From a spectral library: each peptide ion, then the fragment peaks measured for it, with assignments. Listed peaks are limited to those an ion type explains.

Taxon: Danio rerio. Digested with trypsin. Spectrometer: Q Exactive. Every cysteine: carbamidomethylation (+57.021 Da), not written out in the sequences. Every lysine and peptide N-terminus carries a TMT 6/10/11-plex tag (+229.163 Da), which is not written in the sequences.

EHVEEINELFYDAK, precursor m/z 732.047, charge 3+
102.056	14	imm(E)
110.072	11	imm(H)
120.081	74	imm(F)
136.076	32	imm(Y)
230.170	90	tag ion
243.134	8	internal EI
331.218	8	a(1)
357.177	8	internal EIN
359.213	12	b(1)
362.695	34	b(4)^2+
376.276	69	y(1)
427.216	93	b(5)^2+
447.312	100	y(2)
496.272	78	b(2)
540.782	14	b(7)^2+
562.341	53	y(3)
595.341	32	b(3)
724.387	47	b(4)
725.401	45	y(4)
853.425	54	b(5)
872.473	32	y(5)
Confidence: near certain

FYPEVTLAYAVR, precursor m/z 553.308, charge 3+
175.119	32	y(1)
230.171	50	tag ion
349.244	24	a(1)
377.238	29	b(1)
508.290	20	y(4)
540.303	100	b(2)
579.327	19	y(5)
766.400	22	b(4)
Confidence: near certain